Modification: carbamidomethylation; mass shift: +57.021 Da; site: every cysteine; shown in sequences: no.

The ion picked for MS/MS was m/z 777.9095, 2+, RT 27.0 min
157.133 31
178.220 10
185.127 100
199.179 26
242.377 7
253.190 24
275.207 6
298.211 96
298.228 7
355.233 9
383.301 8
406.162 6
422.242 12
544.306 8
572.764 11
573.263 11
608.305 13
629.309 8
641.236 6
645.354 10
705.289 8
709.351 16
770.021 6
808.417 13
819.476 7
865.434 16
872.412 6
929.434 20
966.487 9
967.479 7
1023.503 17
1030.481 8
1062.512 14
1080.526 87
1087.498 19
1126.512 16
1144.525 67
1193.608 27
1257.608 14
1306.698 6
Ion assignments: 185.127 (b2) | 298.211 (b3) | 1080.526 (y11-CH4SO) | 1144.525 (y11) | 157.133 (a2) | 1193.608 (y12-CH4SO) | 929.434 (y8) | 1087.498 (y10) | 1023.503 (y10-CH4SO) | 709.351 (y6) | 1126.512 (y11-H2O) | 865.434 (y8-CH4SO) | 1257.608 (y12) | 608.305 (y5) | 808.417 (y7-CH4SO) | 422.242 (y3) | 573.263 (y11++ isotope) | 572.764 (y11++) | 645.354 (y6-CH4SO) | 966.487 (y9-CH4SO) | 355.233 (internal-ALIG) | 1030.481 (y9) | 544.306 (y5-CH4SO) | 629.309 (y12++) | 275.207 (y2) | 872.412 (y7) | 1306.698 (y13-CH4SO)
Sequence: IALIGGTGYTGEM[Oxidation]KK - secure, 99%
Modified residues: oxidation on M13 | Calculated mass: 1553.8123 Da | Precursor error: -5.1 ppm | Cleavages seen: 11 of 14 | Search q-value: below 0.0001 | Protein: Phosphoenolpyruvate carboxykinase (ATP) (pckA, A5FK68) | Protein positions: 187-201 | Organism: Flavobacterium johnsoniae | Measured neutral mass: 1553.804 Da

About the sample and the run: Taxonomy: Flavobacterium johnsoniae UW101. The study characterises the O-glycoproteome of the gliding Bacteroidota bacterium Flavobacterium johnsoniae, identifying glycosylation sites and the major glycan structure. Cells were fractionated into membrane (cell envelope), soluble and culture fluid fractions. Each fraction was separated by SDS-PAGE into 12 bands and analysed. Recorded for this sample: strain: UW101; material: soluble fraction; extract: SDS-PAGE gel bands, trypsin digest. For digestion, trypsin was used. Spectrometer: Orbitrap Fusion Lumos.